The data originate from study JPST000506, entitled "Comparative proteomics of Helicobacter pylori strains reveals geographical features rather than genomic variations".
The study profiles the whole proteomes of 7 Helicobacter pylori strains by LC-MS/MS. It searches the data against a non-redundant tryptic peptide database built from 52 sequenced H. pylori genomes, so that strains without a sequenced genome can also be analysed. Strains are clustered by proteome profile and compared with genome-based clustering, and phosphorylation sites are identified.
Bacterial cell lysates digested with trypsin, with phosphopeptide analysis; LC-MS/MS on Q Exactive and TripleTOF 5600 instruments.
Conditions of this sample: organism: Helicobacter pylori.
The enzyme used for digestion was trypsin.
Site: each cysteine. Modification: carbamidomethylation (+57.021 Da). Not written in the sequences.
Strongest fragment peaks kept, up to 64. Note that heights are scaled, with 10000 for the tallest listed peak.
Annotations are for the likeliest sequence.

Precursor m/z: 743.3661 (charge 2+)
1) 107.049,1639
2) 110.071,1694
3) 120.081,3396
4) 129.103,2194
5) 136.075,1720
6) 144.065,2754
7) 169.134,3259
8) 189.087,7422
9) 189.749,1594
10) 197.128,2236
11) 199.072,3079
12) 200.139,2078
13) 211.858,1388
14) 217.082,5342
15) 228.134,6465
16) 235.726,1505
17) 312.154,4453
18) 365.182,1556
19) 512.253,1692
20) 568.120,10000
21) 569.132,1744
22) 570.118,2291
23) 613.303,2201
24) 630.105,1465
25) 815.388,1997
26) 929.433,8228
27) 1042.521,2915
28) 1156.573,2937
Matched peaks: 120.081 immonium F | 129.103 y1-H2O+ | 189.087 a2+ | 199.072 b2-H2O+ | 200.139 LN-CO internal | 217.082 b2+ | 228.134 LN internal | 312.154 b3-H2O+ | 365.182 y3+ | 512.253 y4+ | 613.303 y5+ | 815.388 y7+ | 929.433 y8+ | 1042.521 y9+ | 1156.573 y10+
Proposed sequence: DTLNLNTTTFSMK [0.99]
Mods: none
Calculated mass: 1484.7181 Da
Precursor mass error: -0.3 ppm
Matched intensity: 63%
Species: Helicobacter pylori
Residues the ladder does not order: D1-T2, S11-K13